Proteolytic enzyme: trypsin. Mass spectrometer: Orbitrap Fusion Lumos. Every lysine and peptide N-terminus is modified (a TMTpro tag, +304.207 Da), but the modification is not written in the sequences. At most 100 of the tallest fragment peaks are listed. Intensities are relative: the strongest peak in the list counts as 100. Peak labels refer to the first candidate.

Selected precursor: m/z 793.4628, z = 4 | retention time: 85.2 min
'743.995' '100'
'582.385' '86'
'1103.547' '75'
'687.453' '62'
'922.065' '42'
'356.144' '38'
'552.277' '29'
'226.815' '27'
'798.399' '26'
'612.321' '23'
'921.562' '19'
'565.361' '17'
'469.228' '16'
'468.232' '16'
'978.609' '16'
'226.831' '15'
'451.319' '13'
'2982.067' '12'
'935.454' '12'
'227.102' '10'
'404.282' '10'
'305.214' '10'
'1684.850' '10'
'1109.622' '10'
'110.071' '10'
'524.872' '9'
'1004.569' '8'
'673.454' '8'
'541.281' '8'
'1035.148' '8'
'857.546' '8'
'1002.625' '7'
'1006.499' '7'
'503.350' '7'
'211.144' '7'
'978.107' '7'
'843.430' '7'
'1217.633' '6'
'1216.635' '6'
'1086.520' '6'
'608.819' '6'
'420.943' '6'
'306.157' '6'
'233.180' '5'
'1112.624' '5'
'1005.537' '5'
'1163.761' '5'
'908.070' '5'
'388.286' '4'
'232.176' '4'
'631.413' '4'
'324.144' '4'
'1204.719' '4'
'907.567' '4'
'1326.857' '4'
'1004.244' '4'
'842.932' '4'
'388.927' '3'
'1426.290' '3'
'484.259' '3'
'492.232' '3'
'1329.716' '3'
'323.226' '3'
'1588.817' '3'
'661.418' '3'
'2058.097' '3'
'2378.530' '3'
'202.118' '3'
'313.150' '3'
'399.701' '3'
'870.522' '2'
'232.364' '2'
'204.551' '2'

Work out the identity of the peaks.
484.259 is y4; 541.281 is y5; 612.321 is y6; 798.399 is y7; 399.701 is y7++; 935.454 is y8; 468.232 is y8++; 1006.499 is y9; 1103.547 is y10; 552.277 is y10++; 1216.635 is y11; 608.819 is y11++; 1329.716 is y12; 1684.850 is y15; 842.932 is y15++; 404.282 is b1; 503.350 is b2; 524.872 is b4++; 1163.761 is b5; 582.385 is b5++; 687.453 is b7++; 743.995 is b8++; 921.562 is b11++; 978.107 is b12++; 1086.520 is y10-NH3; 211.144 is internal PL; 227.102 is internal PE; 306.157 is internal PAH; 324.144 is internal HW; 356.144 is internal PEE; 469.228 is internal LPEE; 492.232 is internal PAHW; 661.418 is internal LKD; 110.071 is H immonium; 305.214 is intact tag; 843.430 is y15++ iso1; 978.609 is b12++ iso1; 1217.633 is y11 iso1

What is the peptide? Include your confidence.
VVLKDPLLPEELLPAHWAGHTAR 0.99

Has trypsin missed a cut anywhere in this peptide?
The number of missed sites is 1: after K4.

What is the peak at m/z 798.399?
The ion at m/z 798.399 is y7, corresponding to the last 7 residues (WAGHTAR), charge 1+.

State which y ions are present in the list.
y4, y5, y6, y7, y8, y9, y10, y11, y12 and y15.